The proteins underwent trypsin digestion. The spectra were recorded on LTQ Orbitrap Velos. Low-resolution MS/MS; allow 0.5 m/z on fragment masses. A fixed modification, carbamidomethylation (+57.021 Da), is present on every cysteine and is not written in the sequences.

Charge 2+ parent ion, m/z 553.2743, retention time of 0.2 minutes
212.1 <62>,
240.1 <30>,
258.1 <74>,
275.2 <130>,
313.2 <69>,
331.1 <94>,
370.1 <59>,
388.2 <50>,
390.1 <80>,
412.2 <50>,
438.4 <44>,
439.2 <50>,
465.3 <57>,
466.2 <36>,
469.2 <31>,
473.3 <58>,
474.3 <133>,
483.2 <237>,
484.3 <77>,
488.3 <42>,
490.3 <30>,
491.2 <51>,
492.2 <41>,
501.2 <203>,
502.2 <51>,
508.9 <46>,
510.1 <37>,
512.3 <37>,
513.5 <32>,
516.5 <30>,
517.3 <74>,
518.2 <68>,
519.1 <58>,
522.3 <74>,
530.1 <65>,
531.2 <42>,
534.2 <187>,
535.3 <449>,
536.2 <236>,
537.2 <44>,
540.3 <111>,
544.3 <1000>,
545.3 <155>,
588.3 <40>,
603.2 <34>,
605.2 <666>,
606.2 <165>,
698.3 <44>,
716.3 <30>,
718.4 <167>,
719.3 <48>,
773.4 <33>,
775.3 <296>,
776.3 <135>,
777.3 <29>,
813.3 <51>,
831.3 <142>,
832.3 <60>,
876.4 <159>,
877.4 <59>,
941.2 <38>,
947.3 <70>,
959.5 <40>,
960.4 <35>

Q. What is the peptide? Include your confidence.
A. ASATGLGGTDQK [firm]

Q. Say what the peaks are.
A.
544.3,p-H2O++
605.2,y6
775.3,y8
483.2,b6-H2O
501.2,b6
718.4,y7
606.2,y6 iso1
876.4,y9
831.3,b10
776.3,y8 iso1
474.3,y10++
275.2,y2
540.3,b7-H2O
331.1,b4
390.1,y3
484.3,b6-H2O iso1
258.1,y2-NH3
313.2,b4-H2O
212.1,b3-H2O
832.3,b10 iso1
877.4,y9 iso1
370.1,b5-H2O
502.2,b6 iso1
491.2,y4
813.3,b10-H2O
719.3,y7 iso1
698.3,b9-H2O
588.3,y6-NH3
959.5,b11
716.3,b9

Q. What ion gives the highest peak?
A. m/z 544.3 is labelled p-H2O++, which refers to the whole peptide after loss of water.